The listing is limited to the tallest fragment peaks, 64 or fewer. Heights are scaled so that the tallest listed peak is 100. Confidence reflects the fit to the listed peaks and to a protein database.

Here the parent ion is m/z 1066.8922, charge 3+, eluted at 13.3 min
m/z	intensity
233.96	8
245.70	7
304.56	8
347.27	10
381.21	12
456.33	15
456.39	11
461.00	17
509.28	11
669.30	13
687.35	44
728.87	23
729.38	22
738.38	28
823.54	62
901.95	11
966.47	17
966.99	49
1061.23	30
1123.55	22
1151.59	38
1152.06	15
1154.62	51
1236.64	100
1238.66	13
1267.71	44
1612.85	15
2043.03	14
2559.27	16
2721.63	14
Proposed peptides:
1. DFSYRPPFIIHTLSQELANAYLLQYAK (90%)
Modifications: none
Molecular formula: C151H224N36O41
Calculated mass: 3197.6550 Da
Precursor error: -0.1 ppm
Matched intensity: 56%
Cleavages seen: 9 of 26
Observed mass: 3197.655 Da
Order not fixed by the main ion series: D1-R5, P6-I9, T12-Q15, A18-L23, Y25-K27
Ion assignments:
- 381.21: y3
- 509.28: y4
- 669.30: b5
- 687.35: b11++
- 728.87: b12-H2O++
- 729.38: b12-NH3++
- 901.95: b15++
- 966.47: b16++
- 1061.23: precursor-NH3+++
- 1123.55: b9
- 1154.62: y10
- 1236.64: b10
- 1267.71: y11
- 2559.27: b22-H2O

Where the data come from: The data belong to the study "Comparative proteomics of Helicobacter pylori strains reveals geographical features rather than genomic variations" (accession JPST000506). Conditions of this sample: organism: Helicobacter pylori. Digestion of the proteins employed trypsin.